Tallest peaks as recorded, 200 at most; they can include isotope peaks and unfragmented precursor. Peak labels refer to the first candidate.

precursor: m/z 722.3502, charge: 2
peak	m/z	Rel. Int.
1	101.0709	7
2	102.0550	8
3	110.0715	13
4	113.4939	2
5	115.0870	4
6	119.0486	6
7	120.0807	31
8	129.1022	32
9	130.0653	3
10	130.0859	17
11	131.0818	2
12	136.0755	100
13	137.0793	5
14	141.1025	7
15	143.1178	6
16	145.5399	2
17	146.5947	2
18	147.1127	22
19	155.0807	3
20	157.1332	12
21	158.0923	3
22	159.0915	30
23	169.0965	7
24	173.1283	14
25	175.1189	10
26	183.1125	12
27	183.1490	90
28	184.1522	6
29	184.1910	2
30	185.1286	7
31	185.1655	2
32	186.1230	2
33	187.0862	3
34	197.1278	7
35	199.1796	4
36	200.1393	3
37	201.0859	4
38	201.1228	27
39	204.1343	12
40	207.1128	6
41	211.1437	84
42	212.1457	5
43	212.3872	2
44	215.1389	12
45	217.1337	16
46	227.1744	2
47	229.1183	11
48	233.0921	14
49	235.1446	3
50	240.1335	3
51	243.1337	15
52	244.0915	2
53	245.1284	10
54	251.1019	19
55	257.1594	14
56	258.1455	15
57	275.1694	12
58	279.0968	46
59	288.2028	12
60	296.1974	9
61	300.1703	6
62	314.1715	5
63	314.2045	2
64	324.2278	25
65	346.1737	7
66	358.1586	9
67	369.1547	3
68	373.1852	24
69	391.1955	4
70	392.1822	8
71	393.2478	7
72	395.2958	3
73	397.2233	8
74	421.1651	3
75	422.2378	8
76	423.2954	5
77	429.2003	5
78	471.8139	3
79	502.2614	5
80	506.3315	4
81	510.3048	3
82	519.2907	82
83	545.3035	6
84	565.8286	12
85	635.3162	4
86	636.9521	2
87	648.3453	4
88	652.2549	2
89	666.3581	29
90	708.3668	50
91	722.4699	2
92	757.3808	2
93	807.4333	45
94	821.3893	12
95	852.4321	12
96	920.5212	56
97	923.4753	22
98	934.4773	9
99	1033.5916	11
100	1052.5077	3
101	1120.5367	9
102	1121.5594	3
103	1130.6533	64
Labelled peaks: [(147.1127, "y1"), (275.1694, "y2"), (422.2378, "y3"), (519.2907, "y4"), (666.3581, "y5"), (852.4321, "y6"), (923.4753, "y7"), (1052.5077, "y8"), (279.0968, "b2"), (392.1822, "b3"), (129.1022, "y1-H2O"), (130.0859, "y1-NH3"), (257.1594, "y2-H2O"), (258.1455, "y2-NH3"), (502.2614, "y4-NH3"), (251.1019, "a2"), (314.1715, "internal-LEA"), (358.1586, "internal-DLE"), (373.1852, "internal-PFQ"), (101.0709, "immonium Q"), (102.0550, "immonium E"), (120.0807, "immonium F"), (136.0755, "immonium Y"), (159.0915, "immonium W"), (137.0793, "immonium Y iso1")]
Proposed peptides: {"YDLEAWFPFQK": "very strong, 99%"}
Formula: C72H94N14O18 | Monoisotopic mass: 1442.6871 Da | Intensity explained: 39% | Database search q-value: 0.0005 | Source protein: serine--tRNA ligase (DASC09_045240, A0AAV5QRX1) | Protein positions: 352-362 | Neutral mass: 1442.686 Da

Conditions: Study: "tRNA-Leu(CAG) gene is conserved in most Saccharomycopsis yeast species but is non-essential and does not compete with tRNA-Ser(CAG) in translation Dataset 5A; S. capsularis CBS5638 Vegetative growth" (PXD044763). Sample origin: Saccharomycopsis capsularis. Conditions of this sample: strain: CBS5638; material: cells; time: 3 days (vegetative growth); medium: YPD agar. Digest: trypsin. Source instrument: Q Exactive. Where isotope peaks gave a fragment's charge, it was converted to its singly charged m/z.